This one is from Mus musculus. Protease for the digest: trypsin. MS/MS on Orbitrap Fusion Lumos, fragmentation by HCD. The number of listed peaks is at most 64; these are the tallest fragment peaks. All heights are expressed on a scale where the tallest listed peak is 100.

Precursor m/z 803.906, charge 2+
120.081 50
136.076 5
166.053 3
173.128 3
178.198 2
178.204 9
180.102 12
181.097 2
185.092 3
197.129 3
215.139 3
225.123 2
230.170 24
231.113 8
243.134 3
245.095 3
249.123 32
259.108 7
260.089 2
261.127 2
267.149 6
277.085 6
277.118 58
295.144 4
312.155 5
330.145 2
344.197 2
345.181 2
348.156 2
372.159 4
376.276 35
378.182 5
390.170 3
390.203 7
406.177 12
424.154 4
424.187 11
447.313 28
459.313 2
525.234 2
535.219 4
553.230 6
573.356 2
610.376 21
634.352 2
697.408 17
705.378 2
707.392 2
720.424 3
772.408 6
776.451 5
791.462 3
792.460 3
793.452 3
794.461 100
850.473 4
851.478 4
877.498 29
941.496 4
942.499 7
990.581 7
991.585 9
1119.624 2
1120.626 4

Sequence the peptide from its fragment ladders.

Precursor (2+) at m/z 803.906: neutral mass 1605.797 Da.

y series (read from the C-terminus; start 19.018, water plus a proton):
y1 376.276: +357.258 = K(+229.16)
y2 447.313: +71.037 = A
y3 610.376: +163.063 = Y
y4 697.408: +87.032 = S
y5 794.461: +97.053 = P
y6 941.496: +147.035 = M(+15.99)
The whole peptide (MH+) lies 665.31 above the last y ion, matching a gap, not read here

b ladder (N-terminus first), start = proton (1.007):
b2 277.118: +276.111 = tentatively E + F, order unknown
b3 424.187: +147.069 = F
b4 553.230: +129.043 = E

b 553.230 plus y 941.496 differs from the neutral mass plus two protons by 113.09 = L/I

What the steps support is [276.111]FELM(ox)PSYAK(tmt); they leave the rest open. Read L as L or I.

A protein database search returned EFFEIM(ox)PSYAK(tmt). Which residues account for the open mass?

- EF: calculated 276.111, observed 276.111
The whole peptide comes to 1605.795 Da, against 1605.797 measured.

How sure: 99%
Fragment ions: y5 = 794.461, b2 = 277.118, imm. F = 120.081, y1 = 376.276, a2 = 249.123, y6-CH4SO = 877.498, y2 = 447.313, whole tag = 230.170, y3 = 610.376, y4 = 697.408, b3-H2O = 406.177, b3 = 424.187, y7-CH4SO = 990.581, b2-H2O = 259.108, int. FEI = 390.203, b4 = 553.230, int. FF-CO = 267.149, y5-H2O = 776.451, imm. Y = 136.076, b4-H2O = 535.219, int. EIM(ox)-H2O = 372.159, y6 = 941.496, int. FF = 295.144, int. EI = 243.134, int. EIM(ox) = 390.170, int. M(ox)P = 245.095, int. EI-CO = 215.139, int. PS = 185.092, int. PSY = 348.156, int. IM(ox) = 261.127, int. EI-H2O = 225.123, int. PSY-H2O = 330.145, a4 = 525.234, y8-CH4SO = 1119.624